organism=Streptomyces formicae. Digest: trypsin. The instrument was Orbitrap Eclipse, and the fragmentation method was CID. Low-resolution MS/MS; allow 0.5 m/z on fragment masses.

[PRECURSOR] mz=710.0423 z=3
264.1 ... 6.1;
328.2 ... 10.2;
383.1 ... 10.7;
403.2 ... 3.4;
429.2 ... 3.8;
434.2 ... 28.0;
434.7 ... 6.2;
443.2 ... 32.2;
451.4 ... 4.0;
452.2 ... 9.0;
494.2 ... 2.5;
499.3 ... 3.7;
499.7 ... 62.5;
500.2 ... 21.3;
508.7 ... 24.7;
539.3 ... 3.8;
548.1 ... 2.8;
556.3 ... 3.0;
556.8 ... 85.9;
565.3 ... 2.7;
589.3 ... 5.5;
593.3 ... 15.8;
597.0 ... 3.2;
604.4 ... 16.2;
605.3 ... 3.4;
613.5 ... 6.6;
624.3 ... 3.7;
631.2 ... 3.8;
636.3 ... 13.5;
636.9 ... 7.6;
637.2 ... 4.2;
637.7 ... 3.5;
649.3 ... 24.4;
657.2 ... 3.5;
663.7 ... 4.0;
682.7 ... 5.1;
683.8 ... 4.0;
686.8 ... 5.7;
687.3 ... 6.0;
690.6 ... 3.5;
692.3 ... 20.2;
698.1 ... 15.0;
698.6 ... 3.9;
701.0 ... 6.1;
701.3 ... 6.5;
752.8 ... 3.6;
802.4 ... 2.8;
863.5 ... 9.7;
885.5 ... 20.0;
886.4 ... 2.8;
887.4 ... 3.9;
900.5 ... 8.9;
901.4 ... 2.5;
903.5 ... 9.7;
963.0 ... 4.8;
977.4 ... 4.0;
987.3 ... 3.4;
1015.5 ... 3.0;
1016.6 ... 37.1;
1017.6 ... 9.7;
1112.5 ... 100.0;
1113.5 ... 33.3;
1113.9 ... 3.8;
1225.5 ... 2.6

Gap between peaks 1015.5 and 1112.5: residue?
Difference 97.0, in line with proline (P) (residue mass 97.1).

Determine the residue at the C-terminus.
Arginine (R).

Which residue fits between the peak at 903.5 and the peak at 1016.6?
A residue mass of 113.1, that of leucine or isoleucine (L/I), matches the observed gap of 113.1.

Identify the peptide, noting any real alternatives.
[TMTpro]-AIDPTTLPDPDEGVVER [firm, 98%]

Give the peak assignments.
403.2,y3
452.2,b6^2
508.7,y9^2 or b7^2
556.8,y10^2
604.4,b3
605.3,b3 M+1
613.5,y11^2
701.3,b4
863.5,b14^2
885.5,b6-H2O
886.4,b6-H2O M+1
900.5,y8
901.4,y8 M+1
903.5,b6
1015.5,y9
1016.6,b7
1017.6,b7 M+1
1112.5,y10
1113.5,y10 M+1
1225.5,y11